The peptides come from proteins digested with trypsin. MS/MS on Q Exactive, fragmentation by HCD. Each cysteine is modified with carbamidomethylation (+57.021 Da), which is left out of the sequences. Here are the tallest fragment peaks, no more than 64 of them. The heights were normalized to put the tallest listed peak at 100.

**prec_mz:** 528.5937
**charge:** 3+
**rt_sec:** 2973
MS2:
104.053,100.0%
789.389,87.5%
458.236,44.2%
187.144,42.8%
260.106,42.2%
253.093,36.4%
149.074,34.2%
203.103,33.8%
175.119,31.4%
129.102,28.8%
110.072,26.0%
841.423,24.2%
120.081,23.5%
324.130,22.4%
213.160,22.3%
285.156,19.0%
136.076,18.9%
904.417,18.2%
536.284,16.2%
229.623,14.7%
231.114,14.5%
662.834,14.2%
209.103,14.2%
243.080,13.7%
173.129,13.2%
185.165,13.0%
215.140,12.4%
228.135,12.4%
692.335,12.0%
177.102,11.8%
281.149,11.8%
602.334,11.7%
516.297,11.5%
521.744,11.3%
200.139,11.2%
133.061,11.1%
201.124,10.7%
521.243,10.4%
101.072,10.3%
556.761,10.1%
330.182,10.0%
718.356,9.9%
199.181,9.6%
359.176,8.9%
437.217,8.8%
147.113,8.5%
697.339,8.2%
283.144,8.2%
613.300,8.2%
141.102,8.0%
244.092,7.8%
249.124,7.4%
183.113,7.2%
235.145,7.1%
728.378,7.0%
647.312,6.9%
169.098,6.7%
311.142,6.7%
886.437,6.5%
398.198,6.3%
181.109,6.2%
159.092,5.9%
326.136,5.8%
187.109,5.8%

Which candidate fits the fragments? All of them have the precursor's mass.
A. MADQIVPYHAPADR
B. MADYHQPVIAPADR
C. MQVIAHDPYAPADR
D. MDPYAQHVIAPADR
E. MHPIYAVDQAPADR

Choice C (MQVIAHDPYAPADR).

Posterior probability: 0.99
Ion assignments:
104.05,imm(M)
789.39,y7+
458.24,y4+
260.11,b2+
253.09,HD internal
175.12,y1+
110.07,imm(H)
324.13,AHD internal
213.16,VI internal
136.08,imm(Y)
904.42,y8+
229.62,y4++
662.83,y12++
209.10,AH internal
243.08,b2-NH3+
185.17,VI-CO internal
228.14,QV internal
692.34,y6+
521.74,y9++ iso1
200.14,QV-CO internal
521.24,y9++
101.07,imm(Q)
556.76,y10++
718.36,y13-NH3++
359.18,b3+
437.22,IAHD internal
613.30,y11++
141.10,AP-CO internal
169.10,AP internal
398.20,b7++
181.11,AH-CO internal